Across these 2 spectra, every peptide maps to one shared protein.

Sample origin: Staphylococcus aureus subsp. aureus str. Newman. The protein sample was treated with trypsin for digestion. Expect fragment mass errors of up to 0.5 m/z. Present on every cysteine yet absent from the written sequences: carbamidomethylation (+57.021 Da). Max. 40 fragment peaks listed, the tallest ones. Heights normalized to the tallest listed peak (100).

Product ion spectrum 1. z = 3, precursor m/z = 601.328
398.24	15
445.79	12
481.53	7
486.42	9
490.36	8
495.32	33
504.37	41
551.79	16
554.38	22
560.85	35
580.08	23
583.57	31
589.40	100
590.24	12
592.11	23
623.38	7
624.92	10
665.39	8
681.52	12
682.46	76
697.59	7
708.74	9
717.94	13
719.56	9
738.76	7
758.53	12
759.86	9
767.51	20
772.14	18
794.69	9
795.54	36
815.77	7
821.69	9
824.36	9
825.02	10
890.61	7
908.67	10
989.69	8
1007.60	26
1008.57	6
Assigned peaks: b8-18^2 445.79 | b9-18^2 495.32 | b9^2 504.37 | y5 554.38 | b10^2 560.85 | b5 623.38 | b11^2 624.92 | y6-17 665.39 | y6 682.46 | b13^2 717.94 | b14-18^2 758.53 | b14^2 767.51 | y14-18^2 772.14 | y7 795.54 | b15^2 824.36 | b8-18 890.61 | b8 908.67 | b9 1007.60 | b9 M+1 1008.57
Likeliest peptide: QLHPFPTSVIQDAVNK(+8) - 99%

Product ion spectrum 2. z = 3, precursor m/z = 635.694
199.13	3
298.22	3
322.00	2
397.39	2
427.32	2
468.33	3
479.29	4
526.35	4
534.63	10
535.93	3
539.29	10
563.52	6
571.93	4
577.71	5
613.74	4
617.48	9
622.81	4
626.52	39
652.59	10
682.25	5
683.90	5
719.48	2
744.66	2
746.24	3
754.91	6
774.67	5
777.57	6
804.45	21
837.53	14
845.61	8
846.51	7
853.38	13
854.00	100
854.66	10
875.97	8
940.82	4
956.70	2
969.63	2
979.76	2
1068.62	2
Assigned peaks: b2 199.13 | b3 298.22 | b4 397.39 | y4 468.33 | b5 526.35 | b9^2 534.63 | y5 539.29 | b10^2 563.52 | y6 652.59 | b12^2 683.90 | b13^2 719.48 | b7 777.57 | y14^2 804.45 | y8 837.53 | y15^2 854.00 | b16^2 875.97 | b9 1068.62
Likeliest peptide: VVVVEHNYQGQLASIIK(+8) - 99%

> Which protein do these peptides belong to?
Pyruvate flavodoxin ferredoxin oxidoreductase, alpha subunit (porA, A0A0H3K8F3).

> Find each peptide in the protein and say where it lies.
QLHPFPTSVIQDAVNK (511-526), VVVVEHNYQGQLASIIK (530-546).

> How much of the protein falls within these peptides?
6% (33 of 586 residues).